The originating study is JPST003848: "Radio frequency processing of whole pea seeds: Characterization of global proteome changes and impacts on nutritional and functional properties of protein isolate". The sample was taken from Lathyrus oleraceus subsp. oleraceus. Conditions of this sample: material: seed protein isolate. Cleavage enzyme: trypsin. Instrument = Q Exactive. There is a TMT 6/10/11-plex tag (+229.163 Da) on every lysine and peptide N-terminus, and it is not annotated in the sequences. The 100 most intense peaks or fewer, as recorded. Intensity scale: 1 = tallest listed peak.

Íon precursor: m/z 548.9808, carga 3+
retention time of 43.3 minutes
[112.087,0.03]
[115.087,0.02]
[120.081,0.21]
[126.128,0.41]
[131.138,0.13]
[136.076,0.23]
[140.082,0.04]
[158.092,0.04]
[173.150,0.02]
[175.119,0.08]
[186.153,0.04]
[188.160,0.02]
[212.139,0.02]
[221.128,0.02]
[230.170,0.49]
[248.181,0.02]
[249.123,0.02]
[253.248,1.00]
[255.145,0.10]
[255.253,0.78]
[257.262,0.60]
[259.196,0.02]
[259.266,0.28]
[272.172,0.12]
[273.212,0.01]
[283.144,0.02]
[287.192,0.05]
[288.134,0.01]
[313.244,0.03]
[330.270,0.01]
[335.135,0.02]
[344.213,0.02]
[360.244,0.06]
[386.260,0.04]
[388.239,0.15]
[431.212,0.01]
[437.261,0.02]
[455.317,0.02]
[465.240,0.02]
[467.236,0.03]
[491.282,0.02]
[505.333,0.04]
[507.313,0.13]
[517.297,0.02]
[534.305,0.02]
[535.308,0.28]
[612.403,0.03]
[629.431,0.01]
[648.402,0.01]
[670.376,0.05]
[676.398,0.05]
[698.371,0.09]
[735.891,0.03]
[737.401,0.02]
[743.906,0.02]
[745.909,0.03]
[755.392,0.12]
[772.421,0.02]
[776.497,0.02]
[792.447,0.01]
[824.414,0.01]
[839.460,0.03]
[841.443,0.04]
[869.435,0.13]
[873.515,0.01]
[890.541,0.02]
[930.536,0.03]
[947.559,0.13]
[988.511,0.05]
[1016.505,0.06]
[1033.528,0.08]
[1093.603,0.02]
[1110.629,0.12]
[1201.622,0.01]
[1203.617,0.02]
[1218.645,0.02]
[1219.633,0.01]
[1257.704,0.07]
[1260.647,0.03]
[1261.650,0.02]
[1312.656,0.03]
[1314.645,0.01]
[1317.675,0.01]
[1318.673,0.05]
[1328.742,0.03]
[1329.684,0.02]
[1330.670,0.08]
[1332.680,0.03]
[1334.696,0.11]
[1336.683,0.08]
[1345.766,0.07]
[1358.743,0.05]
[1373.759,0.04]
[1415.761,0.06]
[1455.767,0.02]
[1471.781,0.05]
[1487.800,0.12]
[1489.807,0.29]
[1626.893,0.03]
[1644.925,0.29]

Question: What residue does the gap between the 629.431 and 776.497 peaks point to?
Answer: Gap 147.066: phenylalanine (F), residue mass 147.068.

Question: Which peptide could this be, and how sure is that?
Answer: GTFYGNFKPR
Certainty: very high, 99%

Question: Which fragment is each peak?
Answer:
Imm-R-NH3 112.087
Imm-F 120.081
reporter ion 126.128
reporter ion 131.138
Imm-Y 136.076
y_1-NH3 158.092
y_1 175.119
cleaved tag 230.170
y_2-NH3 255.145
a_1 259.196
y_2 272.172
b_1 287.192
internal-YGN 335.135
a_2 360.244
b_2 388.239
y_5-NH3²⁺ 437.261
a_3 507.313
b_3-H2O 517.297
b_3 535.308
y_3-NH3 612.403
y_3 629.431
a_4 670.376
internal-GNFK 676.398
b_4 698.371
b_5 755.392
y_4 776.497
a_6 841.443
b_6 869.435
y_5-NH3 873.515
y_5 890.541
y_6-NH3 930.536
y_6 947.559
a_7 988.511
b_7 1016.505
y_7-NH3 1093.603
y_7 1110.629
y_8 1257.704
a_8 1345.766
y_9 1358.743
b_8 1373.759
parent 1644.925